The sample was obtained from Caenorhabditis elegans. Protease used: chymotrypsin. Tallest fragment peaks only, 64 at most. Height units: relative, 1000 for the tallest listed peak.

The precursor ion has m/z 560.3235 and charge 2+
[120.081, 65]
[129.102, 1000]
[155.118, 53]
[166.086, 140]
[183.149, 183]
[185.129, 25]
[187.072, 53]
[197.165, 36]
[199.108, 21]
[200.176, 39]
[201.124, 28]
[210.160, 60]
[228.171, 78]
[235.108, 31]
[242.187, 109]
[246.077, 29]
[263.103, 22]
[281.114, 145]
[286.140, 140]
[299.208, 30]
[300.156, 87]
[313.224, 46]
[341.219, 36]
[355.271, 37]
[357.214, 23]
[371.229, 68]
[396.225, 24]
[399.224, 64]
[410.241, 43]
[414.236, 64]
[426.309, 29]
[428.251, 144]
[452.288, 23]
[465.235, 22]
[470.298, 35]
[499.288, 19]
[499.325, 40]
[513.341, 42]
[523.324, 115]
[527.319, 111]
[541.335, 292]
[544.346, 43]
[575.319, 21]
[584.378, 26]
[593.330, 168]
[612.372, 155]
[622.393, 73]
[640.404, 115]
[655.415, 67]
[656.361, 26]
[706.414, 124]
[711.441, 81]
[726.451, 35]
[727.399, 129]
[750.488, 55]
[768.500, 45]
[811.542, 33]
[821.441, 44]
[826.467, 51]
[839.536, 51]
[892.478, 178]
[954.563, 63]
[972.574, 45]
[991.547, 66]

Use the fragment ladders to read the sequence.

Neutral mass 1118.632 Da (precursor m/z 560.3235, 2+).

The y-ion series, read from the C-terminus, with a start of 19.018 (water plus a proton):
y1 166.086: +147.068 = F
y2 281.114: +115.028 = D
y4 465.235: +184.121 = a mass that would fit A + L/I
y5 593.330: +128.095 = K
y6 706.414: +113.084 = L/I
y7 821.441: +115.027 = D
y8 892.478: +71.037 = A
y9 991.547: +99.069 = V
Remaining mass between the last y ion and MH+: 128.09 = K

Starting from a proton (1.007), the b series reads from the N-terminus:
b2 228.171: +227.164 = a mass that would fit K + V
b3 299.208: +71.037 = A
b4 414.236: +115.028 = D
b5 527.319: +113.083 = L/I
b6 655.415: +128.096 = K
b7 768.500: +113.085 = L/I
b8 839.536: +71.036 = A
b9 954.563: +115.027 = D
Taking water and the last b ion from MH+ leaves 147.07 = F

Peptide matched to the spectrum: KVADIKLADF, computed mass 1118.634 Da. Note that the steps do not separate L from I.

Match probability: 0.99
Marked peaks: immonium F (120.081); y1 (166.086); a2 (200.176); b2-H2O (210.160); b2 (228.171); y2-H2O (263.103); y2 (281.114); internal VAD (286.140); b3 (299.208); internal ADI (300.156); internal KLA (313.224); internal IKL (355.271); internal DIK (357.214); b4-H2O (396.225); internal VADI (399.224); b4 (414.236); internal IKLA (426.309); internal ADIK (428.251); y4 (465.235); internal DIKL (470.298); a5 (499.325); b5 (527.319); y5-H2O (575.319); y5 (593.330); b6 (655.415); y6 (706.414); b7-H2O (750.488); b7 (768.500); a8 (811.542); y7 (821.441); b8 (839.536); y8 (892.478); b9 (954.563); y9 (991.547)